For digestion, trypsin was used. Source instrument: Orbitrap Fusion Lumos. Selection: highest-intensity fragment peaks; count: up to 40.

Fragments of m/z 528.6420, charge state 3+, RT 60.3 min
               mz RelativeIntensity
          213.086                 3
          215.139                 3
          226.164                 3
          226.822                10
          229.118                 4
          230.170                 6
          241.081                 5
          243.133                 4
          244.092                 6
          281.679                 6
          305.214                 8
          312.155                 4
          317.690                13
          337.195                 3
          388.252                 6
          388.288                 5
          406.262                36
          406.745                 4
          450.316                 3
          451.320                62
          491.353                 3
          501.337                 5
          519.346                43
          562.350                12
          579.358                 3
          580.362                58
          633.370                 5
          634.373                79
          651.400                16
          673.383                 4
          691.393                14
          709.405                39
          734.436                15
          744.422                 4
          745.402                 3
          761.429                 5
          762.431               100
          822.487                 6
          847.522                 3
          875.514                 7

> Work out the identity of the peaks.
451.320 = y1, 226.164 = y1++, 580.362 = y2, 709.405 = y3, 822.487 = y4, 406.262 = b1, 519.346 = b2, 634.373 = b3, 762.431 = b4, 875.514 = b5, 562.350 = y2-H2O, 281.679 = y2-H2O++, 691.393 = y3-H2O, 501.337 = b2-H2O, 744.422 = b4-H2O, 745.402 = b4-NH3, 491.353 = a2, 734.436 = a4, 847.522 = a5, 215.139 = internal LE-CO, 229.118 = internal LD, 243.133 = internal LE, 244.092 = internal DQ, 305.214 = whole tag

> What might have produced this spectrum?
1. (tmtpro)-TLDQLEEK(tmtpro) (confidence 0.99)

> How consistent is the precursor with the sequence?
m/z (calc) = 528.6427; error = -1.4 ppm.

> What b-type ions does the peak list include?
b1, b2, b3, b4 and b5.

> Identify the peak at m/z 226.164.
You are looking at y1++ at m/z 226.164, which corresponds to the last residue (K), charge 2+.

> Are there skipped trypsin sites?
None present.